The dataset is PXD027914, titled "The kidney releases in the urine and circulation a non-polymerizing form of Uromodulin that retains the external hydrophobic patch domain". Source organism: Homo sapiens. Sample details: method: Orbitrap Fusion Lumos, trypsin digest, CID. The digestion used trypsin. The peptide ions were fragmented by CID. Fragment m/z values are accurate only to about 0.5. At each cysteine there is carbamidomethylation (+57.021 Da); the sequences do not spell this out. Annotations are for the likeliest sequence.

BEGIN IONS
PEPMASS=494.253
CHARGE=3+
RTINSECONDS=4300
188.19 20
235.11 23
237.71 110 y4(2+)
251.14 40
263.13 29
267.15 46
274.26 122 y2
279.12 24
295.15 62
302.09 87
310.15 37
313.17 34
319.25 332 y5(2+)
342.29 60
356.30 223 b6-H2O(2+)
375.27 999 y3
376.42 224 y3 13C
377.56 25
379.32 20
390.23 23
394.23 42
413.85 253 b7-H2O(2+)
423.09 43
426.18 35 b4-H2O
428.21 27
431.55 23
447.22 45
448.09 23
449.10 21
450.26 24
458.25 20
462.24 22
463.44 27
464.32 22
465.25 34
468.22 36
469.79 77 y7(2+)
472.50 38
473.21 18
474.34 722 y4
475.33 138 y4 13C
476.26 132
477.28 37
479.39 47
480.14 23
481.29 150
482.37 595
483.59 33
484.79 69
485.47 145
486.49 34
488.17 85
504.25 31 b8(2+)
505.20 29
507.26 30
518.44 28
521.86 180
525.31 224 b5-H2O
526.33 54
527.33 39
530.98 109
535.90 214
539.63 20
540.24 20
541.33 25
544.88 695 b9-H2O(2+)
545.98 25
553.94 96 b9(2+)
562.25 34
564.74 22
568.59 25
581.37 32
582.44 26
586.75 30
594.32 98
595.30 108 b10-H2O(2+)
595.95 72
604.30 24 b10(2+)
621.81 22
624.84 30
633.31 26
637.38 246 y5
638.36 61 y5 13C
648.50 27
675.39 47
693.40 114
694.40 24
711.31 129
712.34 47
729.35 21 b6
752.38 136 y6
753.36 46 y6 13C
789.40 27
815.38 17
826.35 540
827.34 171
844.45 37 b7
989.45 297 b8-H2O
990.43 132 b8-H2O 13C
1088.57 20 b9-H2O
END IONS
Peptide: EGKEVWDYVTVR (confidence 99%)
Chemical formula: C67H101N17O21
Cleavages seen: 6 of 11
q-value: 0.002
Protein match: Retinoid-inducible serine carboxypeptidase (SCPEP1, Q9HB40)
Position in protein: 35-46
Taxon: Homo sapiens
Neutral mass: 1479.737 Da
Peptide ends: one end was not made by the enzyme